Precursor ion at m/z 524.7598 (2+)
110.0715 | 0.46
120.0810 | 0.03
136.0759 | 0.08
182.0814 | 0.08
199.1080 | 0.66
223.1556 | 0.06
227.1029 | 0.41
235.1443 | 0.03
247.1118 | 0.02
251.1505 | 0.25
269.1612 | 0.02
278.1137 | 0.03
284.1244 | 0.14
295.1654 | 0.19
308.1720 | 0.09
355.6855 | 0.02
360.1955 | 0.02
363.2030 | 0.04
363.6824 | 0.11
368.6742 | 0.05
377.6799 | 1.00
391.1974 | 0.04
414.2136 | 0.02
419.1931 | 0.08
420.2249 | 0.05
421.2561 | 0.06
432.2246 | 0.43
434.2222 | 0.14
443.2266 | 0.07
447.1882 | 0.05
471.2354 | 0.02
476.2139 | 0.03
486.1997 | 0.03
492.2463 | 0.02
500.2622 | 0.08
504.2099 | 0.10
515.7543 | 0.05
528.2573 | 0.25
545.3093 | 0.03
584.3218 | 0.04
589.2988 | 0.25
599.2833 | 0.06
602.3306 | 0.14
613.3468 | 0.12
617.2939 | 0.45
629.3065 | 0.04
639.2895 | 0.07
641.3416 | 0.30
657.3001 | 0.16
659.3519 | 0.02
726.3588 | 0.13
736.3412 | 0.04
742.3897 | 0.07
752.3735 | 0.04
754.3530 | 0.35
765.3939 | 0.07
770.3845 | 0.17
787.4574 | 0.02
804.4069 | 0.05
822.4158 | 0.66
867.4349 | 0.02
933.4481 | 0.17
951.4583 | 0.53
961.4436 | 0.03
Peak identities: Imm-H at 110.07; Imm-Y at 136.08; y1 at 182.08; a2 at 199.11; internal-IH-28 at 223.16; b2 at 227.10; internal-IH at 251.15; internal-GYG at 278.11; b3 at 284.12; y2 at 295.17; internal-GIH at 308.17; b7-18^2 at 368.67; b7^2 at 377.68; internal-GYGI at 391.20; y3-18 at 414.21; a4 at 419.19; internal-GIHL at 421.26; y3 at 432.22; b8^2 at 434.22; b4 at 447.19; internal-YGIH at 471.24; a5 at 476.21; b5-18 at 486.20; b5 at 504.21; prec-18^2 at 515.75; y4 at 545.31; a6 at 589.30; b6-18 at 599.28; y5 at 602.33; b6 at 617.29; a7 at 726.36; b7-18 at 736.34; b7 at 754.35; y6 at 765.39; y7 at 822.42; b8 at 867.43; y8-18 at 933.45; y8 at 951.46
Candidate: PEGYGIHLY (0.99)
Modified residues: none
Calculated monoisotopic mass: 1047.5025 Da
Backbone bonds with an ion: 8 of 8
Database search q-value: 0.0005
Source protein: Complement C1s subcomponent (C1S, P09871)
Organism: Homo sapiens

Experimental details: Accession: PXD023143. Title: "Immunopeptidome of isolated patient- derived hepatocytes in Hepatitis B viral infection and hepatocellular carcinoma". Sample organism: Homo sapiens. Experimental condition: extract: HLA-I bound peptides (immunoprecipitation). Peptides analyzed as is, no protease digest. Which instrument and fragmentation? Orbitrap Fusion Lumos and HCD.